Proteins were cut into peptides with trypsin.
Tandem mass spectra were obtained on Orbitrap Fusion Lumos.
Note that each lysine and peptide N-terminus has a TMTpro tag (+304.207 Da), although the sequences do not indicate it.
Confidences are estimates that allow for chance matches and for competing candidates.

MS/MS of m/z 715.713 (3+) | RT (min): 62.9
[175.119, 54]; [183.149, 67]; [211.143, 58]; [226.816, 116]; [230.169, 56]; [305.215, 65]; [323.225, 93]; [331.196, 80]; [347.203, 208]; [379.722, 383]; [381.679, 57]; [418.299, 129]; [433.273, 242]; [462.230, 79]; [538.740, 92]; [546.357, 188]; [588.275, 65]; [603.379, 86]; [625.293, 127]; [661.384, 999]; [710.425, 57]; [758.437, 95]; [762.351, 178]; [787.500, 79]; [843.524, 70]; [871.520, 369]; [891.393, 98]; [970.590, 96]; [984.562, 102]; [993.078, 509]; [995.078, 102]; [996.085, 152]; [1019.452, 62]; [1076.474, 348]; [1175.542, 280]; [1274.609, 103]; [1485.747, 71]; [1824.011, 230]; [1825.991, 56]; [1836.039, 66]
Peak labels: 175.119 [y1 +R], 347.203 [y3 +TA], 462.230 [y4 +D], 625.293 [y5 +Y], 762.351 [y6 +H], 381.679 [y6^2], 891.393 [y7 +E], 1019.452 [y8 +Q], 1076.474 [y9 +G], 538.740 [y9^2], 1175.542 [y10 +V], 588.275 [y10^2], 1274.609 [y11 +V], 433.273 [b1 +Q], 546.357 [b2 +L], 661.384 [b3 +D], 758.437 [b4 +P], 871.520 [b5 +L], 970.590 [b6 +V], 843.524 [a5], 183.149 [int(PL-CO)], 211.143 [int(PL)], 305.215 [intact tag]
Rank 1: QLDPLVVGQEHYDTAR
Estimated confidence: confident
Next best: none
PTMs: only the fixed ones | Theoretical neutral mass: 2144.1187 Da | Explained intensity: 63% | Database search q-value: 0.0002